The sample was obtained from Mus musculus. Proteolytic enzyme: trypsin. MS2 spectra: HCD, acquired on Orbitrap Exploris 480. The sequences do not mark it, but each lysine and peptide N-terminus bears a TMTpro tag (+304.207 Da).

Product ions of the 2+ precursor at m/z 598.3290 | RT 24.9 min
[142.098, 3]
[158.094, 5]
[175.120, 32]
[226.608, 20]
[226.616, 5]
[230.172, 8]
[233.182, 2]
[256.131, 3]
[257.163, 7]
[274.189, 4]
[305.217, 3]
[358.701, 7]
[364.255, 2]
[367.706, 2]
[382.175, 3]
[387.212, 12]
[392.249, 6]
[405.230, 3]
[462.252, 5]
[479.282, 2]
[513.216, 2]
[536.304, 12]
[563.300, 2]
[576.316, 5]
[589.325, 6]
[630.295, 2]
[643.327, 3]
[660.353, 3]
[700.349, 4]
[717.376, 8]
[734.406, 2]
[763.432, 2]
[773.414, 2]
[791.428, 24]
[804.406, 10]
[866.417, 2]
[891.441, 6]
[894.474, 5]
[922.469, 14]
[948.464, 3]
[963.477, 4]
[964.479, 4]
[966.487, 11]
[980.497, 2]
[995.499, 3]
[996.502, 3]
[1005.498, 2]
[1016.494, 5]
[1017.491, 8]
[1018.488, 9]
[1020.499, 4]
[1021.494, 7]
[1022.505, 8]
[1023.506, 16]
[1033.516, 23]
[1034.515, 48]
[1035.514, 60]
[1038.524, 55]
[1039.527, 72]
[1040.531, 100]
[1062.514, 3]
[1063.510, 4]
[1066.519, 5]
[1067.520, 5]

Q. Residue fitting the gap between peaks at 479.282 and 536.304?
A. Spacing 57.022 -> glycine (G), residue mass 57.021.

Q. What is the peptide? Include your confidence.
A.
1) SSGPTGMVR (prob. 99%)

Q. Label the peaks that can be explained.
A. y1-NH3 = 158.094, y1 = 175.120, internal-GPT = 256.131, y2-NH3 = 257.163, y2 = 274.189, whole tag = 305.217, a1 = 364.255, b1 = 392.249, y3 = 405.230, y4 = 462.252, b2 = 479.282, b3 = 536.304, y5 = 563.300, p-H2O^2 = 589.325, y6-NH3 = 643.327, y6 = 660.353, y7-NH3 = 700.349, y7 = 717.376, b5 = 734.406, a6 = 763.432, b6-H2O = 773.414, b6 = 791.428, y8 = 804.406, a7 = 894.474, b7 = 922.469